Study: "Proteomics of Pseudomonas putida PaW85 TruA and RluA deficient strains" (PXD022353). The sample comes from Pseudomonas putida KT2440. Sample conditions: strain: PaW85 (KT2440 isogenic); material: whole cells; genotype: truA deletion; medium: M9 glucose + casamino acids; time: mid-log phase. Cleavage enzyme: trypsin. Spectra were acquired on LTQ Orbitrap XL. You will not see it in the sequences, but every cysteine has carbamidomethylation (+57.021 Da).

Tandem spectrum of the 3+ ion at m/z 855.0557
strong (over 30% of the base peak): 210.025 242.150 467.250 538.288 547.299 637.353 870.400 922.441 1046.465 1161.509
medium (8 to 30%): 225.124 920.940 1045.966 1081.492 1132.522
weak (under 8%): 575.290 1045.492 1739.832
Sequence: LQCASYTPFDKDQSPYDQPFR
Confidence in the match: good, 90%
Close rivals: -
Chemical formula: C114H163N29O37S
Calculated monoisotopic mass: 2562.1485 Da
Backbone bonds with an ion: 6 of 20
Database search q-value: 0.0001
Species: Pseudomonas putida
Order not fixed by the main ion series: L1-Q2, S5-T7, P8-S14, P15-D17, Q18-R21
Fragment assignments: 870.400 y14++ | 1161.509 y19++ | 242.150 b2 | 547.299 y4 | 1046.465 y17++ M+1 | 922.441 y7 | 1045.966 y17++ | 225.124 b2-NH3 | 1081.492 y18++